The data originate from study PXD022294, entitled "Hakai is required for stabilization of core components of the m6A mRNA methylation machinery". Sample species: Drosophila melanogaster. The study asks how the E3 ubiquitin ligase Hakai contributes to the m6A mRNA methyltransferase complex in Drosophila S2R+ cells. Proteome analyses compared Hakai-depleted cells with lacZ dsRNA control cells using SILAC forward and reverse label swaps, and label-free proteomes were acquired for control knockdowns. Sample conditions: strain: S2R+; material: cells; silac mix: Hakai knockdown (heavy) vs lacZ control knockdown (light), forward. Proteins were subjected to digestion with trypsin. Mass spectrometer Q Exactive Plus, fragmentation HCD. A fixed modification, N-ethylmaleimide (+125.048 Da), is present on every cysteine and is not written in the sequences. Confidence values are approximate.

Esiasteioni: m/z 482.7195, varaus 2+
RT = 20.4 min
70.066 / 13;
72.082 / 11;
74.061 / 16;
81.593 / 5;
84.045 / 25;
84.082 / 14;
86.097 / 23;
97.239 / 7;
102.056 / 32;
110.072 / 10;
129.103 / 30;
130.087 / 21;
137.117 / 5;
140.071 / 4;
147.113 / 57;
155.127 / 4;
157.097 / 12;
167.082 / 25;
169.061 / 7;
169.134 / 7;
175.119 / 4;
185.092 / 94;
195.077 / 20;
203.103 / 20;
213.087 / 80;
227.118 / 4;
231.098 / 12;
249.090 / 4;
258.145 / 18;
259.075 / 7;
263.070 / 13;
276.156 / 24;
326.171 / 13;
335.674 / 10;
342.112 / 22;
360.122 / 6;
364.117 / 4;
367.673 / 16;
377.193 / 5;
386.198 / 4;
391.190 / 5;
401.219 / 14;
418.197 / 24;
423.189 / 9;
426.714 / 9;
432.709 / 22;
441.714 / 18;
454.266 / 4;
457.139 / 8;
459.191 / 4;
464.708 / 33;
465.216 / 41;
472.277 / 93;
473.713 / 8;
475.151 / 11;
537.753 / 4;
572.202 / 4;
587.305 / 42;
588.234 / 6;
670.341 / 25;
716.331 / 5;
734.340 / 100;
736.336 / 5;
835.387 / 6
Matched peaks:
70.066 → imm(P)
72.082 → imm(V)
74.061 → imm(T)
84.045 → imm(E-H2O)
84.082 → imm(K-NH3)
102.056 → a1
129.103 → y1-H2O
130.087 → y1-NH3
147.113 → y1
203.103 → a2
213.087 → b2-H2O
231.098 → b2
249.090 → internal-TM[+15.9949]
258.145 → y2-H2O
263.070 → internal-M[+15.9949]D
276.156 → y2
326.171 → internal-PVE
335.674 → y6-CH4SO²⁺
360.122 → b3-H2O
364.117 → internal-TM[+15.9949]D
367.673 → y6²⁺
386.198 → y7-CH4SO²⁺
418.197 → y7²⁺
454.266 → y4-H2O
459.191 → internal-M[+15.9949]DPV
472.277 → y4
473.713 → precursor-H2O²⁺
475.151 → b4-H2O
572.202 → b5-H2O
587.305 → y5
670.341 → y6-CH4SO
716.331 → y6-H2O
734.340 → y6
835.387 → y7
Top candidate: [+42.0106]-STM[+15.9949]DPVEK
Reliability: good, 85%
Modifications: acetylation on the N-terminus and oxidation on M3
Formula: C39H65N9O17S
Calculated mass: 963.4219 Da
Backbone bonds with an ion: 6 of 7
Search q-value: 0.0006
Protein: Heat shock 70 kDa protein cognate 4 (Hsc70-4, P11147)
Residues: 312-319
Stretches of unproven order: P5-V6